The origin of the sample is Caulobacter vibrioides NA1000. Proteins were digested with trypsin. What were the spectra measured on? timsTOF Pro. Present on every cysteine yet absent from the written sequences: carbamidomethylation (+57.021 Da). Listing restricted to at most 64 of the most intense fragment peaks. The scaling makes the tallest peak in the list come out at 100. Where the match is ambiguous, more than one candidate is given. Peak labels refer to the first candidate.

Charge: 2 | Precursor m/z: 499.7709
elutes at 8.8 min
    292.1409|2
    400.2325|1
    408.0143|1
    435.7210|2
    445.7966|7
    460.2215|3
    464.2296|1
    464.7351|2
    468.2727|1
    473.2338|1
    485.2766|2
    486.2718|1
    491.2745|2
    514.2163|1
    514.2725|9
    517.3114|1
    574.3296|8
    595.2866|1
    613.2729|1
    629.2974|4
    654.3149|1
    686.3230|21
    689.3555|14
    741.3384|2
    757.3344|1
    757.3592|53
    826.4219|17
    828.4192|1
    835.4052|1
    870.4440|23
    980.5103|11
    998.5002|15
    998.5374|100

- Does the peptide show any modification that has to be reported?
  No, none.

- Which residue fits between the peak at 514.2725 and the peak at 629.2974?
  Difference 115.0249, in line with aspartate (D) (residue mass 115.0269).

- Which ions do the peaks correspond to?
  400.23 (y4) | 514.27 (y5) | 629.30 (y6) | 686.32 (y7) | 757.36 (y8) | 870.44 (y9) | 435.72 (y9++) | 485.28 (b5) | 998.54 (precursor)

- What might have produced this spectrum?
  KLAGDNGPAR
Assignment confidence: confident, 99%

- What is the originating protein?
  Acetylornithine deacetylase (CCNA_03746, A0A0H3CFT4), residues 325 to 334.